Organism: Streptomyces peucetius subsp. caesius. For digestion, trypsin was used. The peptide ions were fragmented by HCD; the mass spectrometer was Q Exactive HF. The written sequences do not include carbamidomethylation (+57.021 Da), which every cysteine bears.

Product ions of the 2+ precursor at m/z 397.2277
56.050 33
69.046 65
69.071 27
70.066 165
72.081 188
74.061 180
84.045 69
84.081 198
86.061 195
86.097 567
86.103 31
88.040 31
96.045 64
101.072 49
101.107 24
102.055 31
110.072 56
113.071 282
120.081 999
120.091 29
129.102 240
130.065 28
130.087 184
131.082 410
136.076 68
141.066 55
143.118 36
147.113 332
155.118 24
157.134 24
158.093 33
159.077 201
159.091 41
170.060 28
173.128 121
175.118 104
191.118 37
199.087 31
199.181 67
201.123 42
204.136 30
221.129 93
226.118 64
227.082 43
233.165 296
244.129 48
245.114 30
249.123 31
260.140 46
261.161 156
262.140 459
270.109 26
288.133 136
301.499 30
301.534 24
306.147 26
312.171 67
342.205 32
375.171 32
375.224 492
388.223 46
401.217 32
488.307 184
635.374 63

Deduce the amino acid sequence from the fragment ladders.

A neutral mass of 792.441 Da follows from the precursor at m/z 397.2277 with charge 2+.

y-ion series, C-terminus onward, starting at 19.018 (water plus a proton):
y1 147.113: +128.095 = K
y2 262.140: +115.027 = D
y3 375.224: +113.084 = L/I
y4 488.307: +113.083 = L/I
y5 635.374: +147.067 = F
Interval from the last y ion to the full peptide (MH+): 158.07 = perhaps A + S, or G + T (order unknown)

b series, reading in from the N-terminus, initial value a proton (1.007):
b2 159.077: +158.070 = perhaps A + S, or G + T (order unknown)
b3 306.147: +147.070 = F

Reading, N- to C-terminus: <gap 158.070>FLLDK (unresolved stretches are given as masses). Mass does not tell L from I, so L stands for either.

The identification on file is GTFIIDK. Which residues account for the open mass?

158.070: GT, 158.069 by calculation
Calculated mass 792.438 Da; observed 792.441 Da.

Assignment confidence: 0.99
Ions assigned:
- 147.113: y1
- 262.140: y2
- 375.224: y3
- 488.307: y4
- 635.374: y5
- 159.077: b2
- 306.147: b3
- 129.102: y1-18
- 130.087: y1-17
- 244.129: y2-18
- 245.114: y2-17
- 141.066: b2-18
- 288.133: b3-18
- 401.217: b4-18
- 131.082: a2
- 388.223: parent-18^2
- 221.129: internal-TF-28
- 233.165: internal-FI-28
- 249.123: internal-TF
- 261.161: internal-FI
- 342.205: internal-IID
- 74.061: Imm-T
- 84.081: Imm-K-17
- 86.097: Imm-L/I
- 88.040: Imm-D
- 101.107: Imm-K
- 120.081: Imm-F